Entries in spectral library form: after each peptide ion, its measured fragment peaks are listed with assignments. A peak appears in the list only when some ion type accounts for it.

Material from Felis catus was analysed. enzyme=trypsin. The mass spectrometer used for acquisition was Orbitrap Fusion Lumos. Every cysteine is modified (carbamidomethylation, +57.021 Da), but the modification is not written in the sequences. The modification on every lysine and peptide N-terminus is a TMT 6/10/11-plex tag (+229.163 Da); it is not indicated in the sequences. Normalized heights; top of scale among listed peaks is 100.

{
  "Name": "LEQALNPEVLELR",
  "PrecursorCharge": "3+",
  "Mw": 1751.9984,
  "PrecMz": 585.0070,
  "ions": [[101.0705, 12, "imm(Q)"], [175.1183, 19, "y1"], [199.1070, 12, "int. PE-CO"], [227.1017, 15, "int. PE"], [228.1334, 11, "int. LN"], [230.1695, 40, "cleaved tag"], [288.2026, 19, "y2"], [315.2584, 13, "a1"], [326.1705, 12, "int. PEV"], [343.2537, 33, "b1"], [428.2496, 12, "y7^2"], [444.3017, 10, "a2"], [472.2960, 55, "b2"], [530.3286, 17, "y4"], [600.3542, 70, "b3"], [629.3962, 33, "y5"], [643.3948, 16, "a4"], [671.3912, 97, "b4"], [740.4252, 15, "y6-H2O"], [758.4406, 25, "y6"], [784.4745, 24, "b5"], [855.4942, 100, "y7"], [898.5191, 24, "b6"], [969.5339, 22, "y8"]]
}
Chance of being right: 0.99

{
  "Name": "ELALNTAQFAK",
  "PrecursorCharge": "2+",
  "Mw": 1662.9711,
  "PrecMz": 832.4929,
  "ions": [[120.0801, 19, "imm(F)"], [230.1694, 100, "cleaved tag"], [331.2171, 25, "a1"], [359.2116, 77, "b1"], [376.2744, 58, "y1"], [447.3119, 28, "y2"], [472.2958, 50, "b2"], [543.3326, 88, "b3"], [594.3796, 36, "y3"], [656.4152, 30, "b4"], [722.4386, 25, "y4"], [770.4548, 49, "b5"], [793.4756, 31, "y5"], [823.4927, 14, "parent-H2O^2"], [823.9786, 29, "parent-NH3^2"], [871.5081, 34, "b6"], [894.5199, 24, "y6"], [942.5454, 22, "b7"], [1008.5637, 21, "y7"], [1070.6016, 28, "b8"], [1121.6472, 23, "y8"], [1217.6724, 19, "b9"], [1288.7133, 14, "b10"], [1305.7731, 16, "y10"]]
}
Chance of being right: 0.99

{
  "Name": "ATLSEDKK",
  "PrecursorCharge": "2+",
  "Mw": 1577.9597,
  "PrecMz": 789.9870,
  "ions": [[230.1695, 100, "cleaved tag"], [301.2067, 32, "b1"], [733.5301, 60, "y2"], [780.9799, 37, "parent-H2O^2"], [846.4366, 52, "b6"], [1064.6274, 26, "y5"], [1177.7067, 27, "y6"], [1278.7732, 20, "y7"]]
}
Chance of being right: 0.98

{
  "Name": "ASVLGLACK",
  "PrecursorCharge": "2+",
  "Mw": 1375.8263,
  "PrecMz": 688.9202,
  "ions": [[230.1694, 100, "cleaved tag"], [273.2116, 19, "a1"], [301.2066, 40, "b1"], [360.2444, 9, "a2"], [376.2746, 33, "y1"], [388.2387, 46, "b2"], [459.3123, 29, "a3"], [469.2959, 10, "b3-H2O"], [487.3067, 55, "b3"], [536.3051, 36, "y2"], [572.3961, 8, "a4"], [600.3906, 40, "b4"], [607.3430, 53, "y3"], [657.4112, 51, "b5"], [679.9139, 15, "parent-H2O^2"], [720.4263, 17, "y4"], [742.5014, 9, "a6"], [770.4969, 39, "b6"], [777.4467, 86, "y5"], [841.5331, 33, "b7"], [890.5305, 63, "y6"], [973.5644, 5, "a8"], [989.5998, 16, "y7"], [1001.5638, 12, "b8"], [1076.6296, 39, "y8"]]
}
Chance of being right: 0.99

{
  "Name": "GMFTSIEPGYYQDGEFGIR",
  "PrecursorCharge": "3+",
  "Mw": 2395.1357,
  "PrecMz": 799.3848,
  "ions": [[102.0546, 11, "imm(E)"], [120.0804, 22, "imm(F)"], [136.0752, 59, "imm(Y)"], [155.0810, 30, "int. PG"], [175.1184, 21, "y1"], [215.1384, 10, "int. IE-CO"], [230.1694, 32, "cleaved tag"], [243.1326, 12, "int. IE"], [288.2023, 9, "y2"], [318.1442, 25, "int. PGY"], [345.2242, 10, "y3"], [418.2315, 22, "b2"], [492.2922, 15, "y4"], [565.2980, 21, "b3"], [648.3336, 13, "b4-H2O"], [666.3451, 27, "b4"], [678.3552, 67, "y6"], [701.3222, 17, "y12^2"], [725.3849, 17, "a5"], [735.3690, 61, "b5-H2O"], [753.3789, 100, "b5"], [793.3818, 35, "y7"], [838.4644, 25, "a6"], [848.4551, 13, "b6-H2O"], [866.4624, 29, "b6"], [904.4163, 19, "y8-NH3"], [921.4404, 40, "y8"], [967.5119, 9, "a7"], [995.5037, 77, "b7"], [1084.4999, 45, "y9"], [1247.5660, 12, "y10"], [1304.5798, 24, "y11"], [1401.6390, 47, "y12"]]
}
Chance of being right: 0.99